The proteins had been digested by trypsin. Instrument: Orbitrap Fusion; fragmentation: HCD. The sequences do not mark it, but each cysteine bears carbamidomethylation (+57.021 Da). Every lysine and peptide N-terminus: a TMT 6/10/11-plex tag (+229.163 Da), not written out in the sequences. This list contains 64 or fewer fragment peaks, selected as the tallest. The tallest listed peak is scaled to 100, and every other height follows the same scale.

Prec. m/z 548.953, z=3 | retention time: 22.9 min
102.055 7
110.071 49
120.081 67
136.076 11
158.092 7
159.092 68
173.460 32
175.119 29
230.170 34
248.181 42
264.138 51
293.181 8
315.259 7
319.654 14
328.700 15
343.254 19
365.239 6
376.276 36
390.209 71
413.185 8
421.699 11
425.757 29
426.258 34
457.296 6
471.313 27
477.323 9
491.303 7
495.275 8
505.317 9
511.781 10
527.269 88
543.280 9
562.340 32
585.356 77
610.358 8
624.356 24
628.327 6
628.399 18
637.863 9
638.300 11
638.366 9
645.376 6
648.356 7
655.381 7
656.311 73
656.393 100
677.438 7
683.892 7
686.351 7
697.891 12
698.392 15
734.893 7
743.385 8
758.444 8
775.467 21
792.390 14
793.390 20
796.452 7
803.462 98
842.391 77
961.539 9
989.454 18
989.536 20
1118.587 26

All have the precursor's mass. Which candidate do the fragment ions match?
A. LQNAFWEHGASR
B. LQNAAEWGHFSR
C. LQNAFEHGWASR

A - LQNAFWEHGASR. Per candidate, the matched b and y ions number 16 for A, 6 for B and 9 for C.

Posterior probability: 99%
Assignments: 656.39: b4+; 803.46: b5+; 527.27: y5+; 842.39: y7+; 585.36: b3+; 656.31: y6+; 390.21: y4+; 159.09: imm(W); 120.08: imm(F); 264.14: y5++; 110.07: imm(H); 230.17: whole tag; 175.12: y1+; 471.31: b2+; 1118.59: b7+; 775.47: a5+; 989.54: b6+; 343.25: b1+; 628.40: a4+; 989.45: y8+; 319.65: y6-H2O++; 421.70: y7++; 638.30: y6-H2O+; 543.28: prec-NH3+++; 413.19: y7-NH3++; 102.06: imm(E); 315.26: a1+; 158.09: y1-NH3+; 628.33: b8++